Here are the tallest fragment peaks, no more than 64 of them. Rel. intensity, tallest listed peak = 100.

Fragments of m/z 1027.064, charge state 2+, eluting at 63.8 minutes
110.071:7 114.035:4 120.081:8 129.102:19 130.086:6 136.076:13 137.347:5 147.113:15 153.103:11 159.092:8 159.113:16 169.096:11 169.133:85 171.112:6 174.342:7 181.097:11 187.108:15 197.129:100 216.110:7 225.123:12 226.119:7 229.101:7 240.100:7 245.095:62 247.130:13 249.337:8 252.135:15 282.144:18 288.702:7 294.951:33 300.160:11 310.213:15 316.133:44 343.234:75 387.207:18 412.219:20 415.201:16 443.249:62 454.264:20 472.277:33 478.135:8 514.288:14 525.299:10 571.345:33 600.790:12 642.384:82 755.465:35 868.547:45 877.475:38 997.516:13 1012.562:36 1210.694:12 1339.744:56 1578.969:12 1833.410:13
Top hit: SVLPM[Oxidation]AVEQDVLIAVEPVK (99%)
Source protein: N-acetylgalactosamine kinase (GALK2, Q01415)
Residues: 57-75
Fragment ions:
129.102 y1-H2O
130.086 y1-NH3
147.113 y1
159.113 a2
169.096 b2-H2O
187.108 b2
310.213 int(VLP)
316.133 int(PM[Oxidation]A)
343.234 y3
415.201 int(PM[Oxidation]AV)
454.264 y4-H2O
472.277 y4
571.345 y5
642.384 y6
755.465 y7
868.547 y8
877.475 y16++
1210.694 y11
1339.744 y12

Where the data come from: The sample was obtained from Homo sapiens. Fragmentation = HCD.